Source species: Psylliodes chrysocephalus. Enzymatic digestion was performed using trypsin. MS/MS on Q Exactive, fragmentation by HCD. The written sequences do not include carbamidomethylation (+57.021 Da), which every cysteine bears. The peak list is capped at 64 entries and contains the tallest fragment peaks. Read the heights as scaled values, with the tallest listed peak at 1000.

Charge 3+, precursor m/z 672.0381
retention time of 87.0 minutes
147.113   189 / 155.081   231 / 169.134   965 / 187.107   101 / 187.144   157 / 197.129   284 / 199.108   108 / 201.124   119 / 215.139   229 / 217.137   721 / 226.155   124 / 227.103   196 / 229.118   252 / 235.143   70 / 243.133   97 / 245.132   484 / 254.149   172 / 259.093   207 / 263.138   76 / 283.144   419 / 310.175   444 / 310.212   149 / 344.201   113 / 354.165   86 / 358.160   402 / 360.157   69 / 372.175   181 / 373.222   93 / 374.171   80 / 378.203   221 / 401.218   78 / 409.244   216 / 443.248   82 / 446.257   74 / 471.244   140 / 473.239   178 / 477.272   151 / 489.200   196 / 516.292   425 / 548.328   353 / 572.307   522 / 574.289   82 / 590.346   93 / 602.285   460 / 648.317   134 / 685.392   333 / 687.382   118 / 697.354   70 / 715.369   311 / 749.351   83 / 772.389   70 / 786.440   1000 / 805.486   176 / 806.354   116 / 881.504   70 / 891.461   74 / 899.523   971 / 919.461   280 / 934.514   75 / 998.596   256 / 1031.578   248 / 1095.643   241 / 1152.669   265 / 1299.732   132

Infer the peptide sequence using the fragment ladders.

The 3+ precursor at m/z 672.0381 corresponds to a neutral mass of 2013.092 Da.

Series: y; read from: C-terminus; start: water plus a proton (19.018):
y1 147.113: +128.095 = K
y2 310.175: +163.062 = Y
y3 409.244: +99.069 = V
y4 572.307: +163.063 = Y
y5 685.392: +113.085 = L/I
y6 786.440: +101.048 = T
y7 899.523: +113.083 = L/I
y8 998.596: +99.073 = V
y9 1095.643: +97.047 = P
y10 1152.669: +57.026 = G
y11 1299.732: +147.063 = F
The last y ion falls 714.37 short of MH+, which corresponds to a gap that this step does not resolve

The b ladder begins at 1.007 (a proton) and is read from the N-terminus:
b2 245.132: +244.125 = a gap that may be F + P, or L/I + M (this step gives no order)
b3 344.201: +99.069 = V
b4 473.239: +129.038 = E
b5 602.285: +129.046 = E
b6 715.369: +113.084 = L/I
b8 919.461: +204.092 = a gap that may be F + G (this step gives no order)

Result: <244.125>VEELFGPVLTLYVYK, incomplete where a mass is shown. Mass does not tell L from I, so L stands for either.

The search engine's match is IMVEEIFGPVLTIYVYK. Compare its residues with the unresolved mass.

- IM: calculated 244.125, observed 244.125
Calculated mass 2013.090 Da; observed 2013.092 Da.

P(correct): 0.99
Fragment assignments:
m/z 147.113: y1
m/z 155.081: int GP
m/z 169.134: int PV-CO
m/z 187.144: int LT-CO
m/z 197.129: int PV
m/z 201.124: int VE-CO
m/z 215.139: int LT
m/z 217.137: a2
m/z 229.118: int VE
m/z 235.143: int YV-CO
m/z 243.133: int EI
m/z 245.132: b2
m/z 254.149: int GPV
m/z 259.093: int EE
m/z 263.138: int YV
m/z 310.175: y2
m/z 310.212: int PVL
m/z 344.201: b3
m/z 354.165: int EEI-H2O
m/z 358.160: int VEE
m/z 360.157: int MVE
m/z 372.175: int EEI
m/z 378.203: int TIY
m/z 401.218: int FGPV
m/z 409.244: y3
m/z 471.244: int VEEI
m/z 473.239: b4
m/z 477.272: int TIYV
m/z 489.200: int MVEE
m/z 548.328: y9^2
m/z 572.307: y4
m/z 574.289: a5
m/z 602.285: b5
m/z 685.392: y5
m/z 697.354: b6-H2O
m/z 715.369: b6
m/z 786.440: y6
m/z 891.461: a8
m/z 899.523: y7
m/z 919.461: b8
m/z 998.596: y8
m/z 1095.643: y9
m/z 1152.669: y10
m/z 1299.732: y11